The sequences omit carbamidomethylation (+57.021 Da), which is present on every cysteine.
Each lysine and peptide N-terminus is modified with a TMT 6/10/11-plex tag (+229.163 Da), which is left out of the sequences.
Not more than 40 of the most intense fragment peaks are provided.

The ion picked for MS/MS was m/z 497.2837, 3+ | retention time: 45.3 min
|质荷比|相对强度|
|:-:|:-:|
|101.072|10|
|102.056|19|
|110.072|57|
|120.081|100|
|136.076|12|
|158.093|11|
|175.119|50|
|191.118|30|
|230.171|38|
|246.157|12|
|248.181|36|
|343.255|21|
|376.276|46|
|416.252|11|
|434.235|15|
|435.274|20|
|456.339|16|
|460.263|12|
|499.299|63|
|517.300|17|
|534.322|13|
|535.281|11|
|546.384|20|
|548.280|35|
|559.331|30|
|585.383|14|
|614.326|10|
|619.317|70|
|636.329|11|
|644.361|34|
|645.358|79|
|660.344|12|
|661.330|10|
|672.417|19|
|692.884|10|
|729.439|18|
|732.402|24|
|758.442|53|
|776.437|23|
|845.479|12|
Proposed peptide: WTQLLANSATR
Certainty: 99%
Modifications: only the fixed ones
Calculated mass: 1488.8252 Da
Bonds covered: 8 of 10
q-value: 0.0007
What each peak is:
mz,ion
175.119,y1
434.235,y4
548.280,y5
619.317,y6
732.402,y7
845.479,y8
416.252,b1
517.300,b2
645.358,b3
758.442,b4
158.093,y1-NH3
101.072,imm. Q
230.171,intact tag

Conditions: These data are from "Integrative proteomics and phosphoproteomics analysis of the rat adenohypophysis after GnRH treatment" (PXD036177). The sample was obtained from Rattus norvegicus. Recorded for this sample: material: adenohypophysis; multiplexed conditions: negative control and GnRH (gonadorelin) treated. Proteins were digested with trypsin. The spectra come from Q Exactive HF, and fragmentation was by HCD.